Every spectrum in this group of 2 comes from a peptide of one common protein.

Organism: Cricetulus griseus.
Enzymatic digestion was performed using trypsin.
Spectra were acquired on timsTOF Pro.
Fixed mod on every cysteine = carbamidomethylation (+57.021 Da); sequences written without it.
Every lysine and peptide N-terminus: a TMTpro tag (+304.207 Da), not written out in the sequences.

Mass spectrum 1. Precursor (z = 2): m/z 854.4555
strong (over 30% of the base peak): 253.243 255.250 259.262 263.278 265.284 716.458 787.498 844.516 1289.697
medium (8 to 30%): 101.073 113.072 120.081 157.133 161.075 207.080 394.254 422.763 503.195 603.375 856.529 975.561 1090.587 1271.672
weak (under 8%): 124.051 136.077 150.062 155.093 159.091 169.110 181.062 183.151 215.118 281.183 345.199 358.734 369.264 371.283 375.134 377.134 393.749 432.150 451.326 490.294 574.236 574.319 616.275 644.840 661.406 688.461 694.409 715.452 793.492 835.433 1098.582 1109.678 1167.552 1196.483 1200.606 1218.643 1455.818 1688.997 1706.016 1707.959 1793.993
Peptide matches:
1) GQLIAGMDQALVGM, probability 0.99
Matched peaks:
- b10, 1289.697
- b4, 716.458
- b5, 787.498
- b6, 844.516
- b3, 603.375
- b7, 975.561
- b8, 1090.587
- y2, 207.080
- b10-H2O, 1271.672
- int(MDQ), 375.134
- b2, 490.294
- b9, 1218.643
- y12-H2O, 1200.606

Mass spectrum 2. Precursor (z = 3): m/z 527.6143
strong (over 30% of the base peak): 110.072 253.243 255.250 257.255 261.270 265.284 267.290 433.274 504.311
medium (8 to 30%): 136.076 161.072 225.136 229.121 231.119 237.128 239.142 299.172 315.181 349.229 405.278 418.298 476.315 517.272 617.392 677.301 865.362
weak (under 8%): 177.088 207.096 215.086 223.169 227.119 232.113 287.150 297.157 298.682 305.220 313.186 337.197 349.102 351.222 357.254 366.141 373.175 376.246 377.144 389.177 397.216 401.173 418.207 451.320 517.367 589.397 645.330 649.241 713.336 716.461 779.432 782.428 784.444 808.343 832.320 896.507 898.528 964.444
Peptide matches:
1) QALVGMCVNER, probability 0.99
Matched peaks:
- b2, 504.311
- b1, 433.274
- y7, 865.362
- b3, 617.392
- a2, 476.315
- y5, 677.301
- a1, 405.278
- y4, 517.272
- a3, 589.397
- y3-NH3, 401.173
- y8, 964.444
- y6, 808.343
- y3, 418.207
- b4, 716.461

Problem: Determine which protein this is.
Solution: peptidylprolyl isomerase (Fkbp9, G3HMQ0).

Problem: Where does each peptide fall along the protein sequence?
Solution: GQLIAGMDQALVGM (88-101), QALVGMCVNER (96-106).

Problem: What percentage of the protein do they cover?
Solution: 19 of its 570 residues (3%).